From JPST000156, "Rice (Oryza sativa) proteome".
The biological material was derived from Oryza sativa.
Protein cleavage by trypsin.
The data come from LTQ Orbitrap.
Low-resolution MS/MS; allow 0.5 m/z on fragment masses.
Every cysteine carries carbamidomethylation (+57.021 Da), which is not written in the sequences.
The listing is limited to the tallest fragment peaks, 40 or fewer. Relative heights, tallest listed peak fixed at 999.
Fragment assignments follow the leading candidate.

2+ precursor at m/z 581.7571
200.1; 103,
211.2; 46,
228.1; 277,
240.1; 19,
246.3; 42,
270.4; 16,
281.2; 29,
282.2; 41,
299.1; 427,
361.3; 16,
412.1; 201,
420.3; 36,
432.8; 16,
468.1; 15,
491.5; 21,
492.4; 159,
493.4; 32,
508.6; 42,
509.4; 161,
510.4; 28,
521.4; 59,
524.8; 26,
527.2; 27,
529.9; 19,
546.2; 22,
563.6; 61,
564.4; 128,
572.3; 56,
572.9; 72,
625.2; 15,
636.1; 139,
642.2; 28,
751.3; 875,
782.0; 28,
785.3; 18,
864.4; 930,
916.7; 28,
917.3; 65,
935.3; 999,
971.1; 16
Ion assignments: 246.3 y(2) +AR, 636.1 y(5) +DCD, 751.3 y(6) +D, 864.4 y(7) +I, 935.3 y(8) +A, 524.8 y(9)^2 +L, 228.1 b(2) +NL, 299.1 b(3) +A, 412.1 b(4) +I, 527.2 b(5) +D, 642.2 b(6) +D, 917.3 b(8) +CD, 281.2 b(3)-18, 282.2 b(3)-17, 785.3 b(7)-17, 200.1 a(2), 572.9 p-18^2
Rank 1: NLAIDDCDAR
ID confidence: almost certain, 99%
Modified residues: only the fixed ones
Molecular formula: C45H75N15O19S
Calculated mass: 1161.5084 Da
Cleavages seen: 7 of 9
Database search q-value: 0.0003
Measured neutral mass: 1161.500 Da